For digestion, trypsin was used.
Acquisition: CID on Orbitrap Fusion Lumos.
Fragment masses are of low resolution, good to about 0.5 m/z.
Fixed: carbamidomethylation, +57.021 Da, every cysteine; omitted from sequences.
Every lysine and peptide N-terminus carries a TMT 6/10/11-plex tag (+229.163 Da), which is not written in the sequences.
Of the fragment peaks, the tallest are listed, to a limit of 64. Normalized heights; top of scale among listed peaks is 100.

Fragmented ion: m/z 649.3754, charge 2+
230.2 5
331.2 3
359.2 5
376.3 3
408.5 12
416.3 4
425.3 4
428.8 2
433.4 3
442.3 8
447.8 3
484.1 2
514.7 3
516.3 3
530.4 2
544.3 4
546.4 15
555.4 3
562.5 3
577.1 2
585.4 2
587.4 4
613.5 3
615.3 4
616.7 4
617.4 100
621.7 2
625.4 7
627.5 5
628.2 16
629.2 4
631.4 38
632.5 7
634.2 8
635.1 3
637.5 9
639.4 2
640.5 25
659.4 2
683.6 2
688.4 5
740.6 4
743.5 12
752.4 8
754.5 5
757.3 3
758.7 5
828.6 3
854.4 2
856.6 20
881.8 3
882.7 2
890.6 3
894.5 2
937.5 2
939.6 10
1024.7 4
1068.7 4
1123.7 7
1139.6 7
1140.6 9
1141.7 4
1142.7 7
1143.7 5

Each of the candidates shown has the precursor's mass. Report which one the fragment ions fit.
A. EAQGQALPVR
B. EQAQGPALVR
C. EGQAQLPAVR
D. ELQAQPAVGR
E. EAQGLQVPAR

Candidate C, EGQAQLPAVR. Count the b and y ions that match: 10 for A, 7 for B, 14 for C, 5 for D and 8 for E.

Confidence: 0.99
What each peak is: 442.3 y4, 555.4 y5, 683.6 y6, 754.5 y7, 939.6 y9, 359.2 b1, 416.3 b2, 544.3 b3, 615.3 b4, 743.5 b5, 856.6 b6, 1024.7 b8, 1123.7 b9, 425.3 y4-17, 331.2 a1, 516.3 a3, 587.4 a4, 640.5 prec-18^2